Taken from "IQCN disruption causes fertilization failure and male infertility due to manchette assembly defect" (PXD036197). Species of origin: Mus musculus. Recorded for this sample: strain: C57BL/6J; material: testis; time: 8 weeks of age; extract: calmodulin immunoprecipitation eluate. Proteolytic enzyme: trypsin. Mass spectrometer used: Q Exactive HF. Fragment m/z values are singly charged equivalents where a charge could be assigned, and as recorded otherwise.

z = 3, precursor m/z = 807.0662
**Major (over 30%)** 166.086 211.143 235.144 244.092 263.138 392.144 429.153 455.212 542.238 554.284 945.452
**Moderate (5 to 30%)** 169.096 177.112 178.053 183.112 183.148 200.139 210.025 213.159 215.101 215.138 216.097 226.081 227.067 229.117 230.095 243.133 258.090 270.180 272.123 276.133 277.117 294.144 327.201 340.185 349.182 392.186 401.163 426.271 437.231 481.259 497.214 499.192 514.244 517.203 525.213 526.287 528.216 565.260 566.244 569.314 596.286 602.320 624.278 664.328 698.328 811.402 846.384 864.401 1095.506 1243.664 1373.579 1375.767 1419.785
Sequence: YVEPIEDVPC[+57.0215]GNIVGLVGVDQF (90%)
Calculated monoisotopic mass: 2418.1777 Da
Intensity explained: 51%
Protein's organism: Mus musculus
Peak identities: y1 (166.086) | a2 (235.144) | b2 (263.138) | internal IVG (270.180) | internal GVD (272.123) | y2-H2O (276.133) | y2-NH3 (277.117) | y2 (294.144) | internal NIV (327.201) | internal EPI (340.185) | y3-NH3 (392.144) | internal PC[+57.0215]GN (429.153) | internal PIED (455.212) | internal PC[+57.0215]GNI (542.238) | internal PIEDV (554.284) | y5 (565.260) | b5 (602.320) | y6 (664.328) | b7 (846.384) | b8 (945.452)